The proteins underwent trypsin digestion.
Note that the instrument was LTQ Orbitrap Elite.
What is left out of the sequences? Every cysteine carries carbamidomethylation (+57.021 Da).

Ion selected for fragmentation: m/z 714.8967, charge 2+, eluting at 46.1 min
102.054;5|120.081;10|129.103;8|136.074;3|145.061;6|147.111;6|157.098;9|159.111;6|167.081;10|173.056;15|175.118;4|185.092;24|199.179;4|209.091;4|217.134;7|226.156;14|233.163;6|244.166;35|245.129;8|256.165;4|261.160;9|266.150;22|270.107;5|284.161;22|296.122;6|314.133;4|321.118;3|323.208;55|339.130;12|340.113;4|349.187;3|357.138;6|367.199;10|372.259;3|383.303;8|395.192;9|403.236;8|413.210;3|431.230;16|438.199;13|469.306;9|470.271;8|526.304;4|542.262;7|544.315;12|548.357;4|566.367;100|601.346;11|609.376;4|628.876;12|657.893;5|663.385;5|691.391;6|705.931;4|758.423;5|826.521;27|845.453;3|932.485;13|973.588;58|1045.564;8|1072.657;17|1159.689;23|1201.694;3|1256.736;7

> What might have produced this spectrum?
  [+43.0058]-EPSVFIFPPKPK: 0.90

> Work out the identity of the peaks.
102.054 [Imm-E], 120.081 [Imm-F], 129.103 [y1-18], 145.061 [a1], 147.111 [y1], 157.098 [int PS-28], 167.081 [int PS-18], 173.056 [b1], 185.092 [int PS], 217.134 [int FP-28], 226.156 [y2-18], 233.163 [int FI-28], 244.166 [y2], 245.129 [int FP], 261.160 [int FI], 266.150 [int PSV-18], 270.107 [b2], 284.161 [int PSV], 323.208 [int PPK], 339.130 [b3-18], 357.138 [b3], 372.259 [y3], 431.230 [int PSVF], 438.199 [b4-18], 469.306 [y4], 544.315 [int PSVFI], 566.367 [y5], 628.876 [y11(2+)], 826.521 [y7], 973.588 [y8], 1072.657 [y9], 1159.689 [y10], 1256.736 [y11]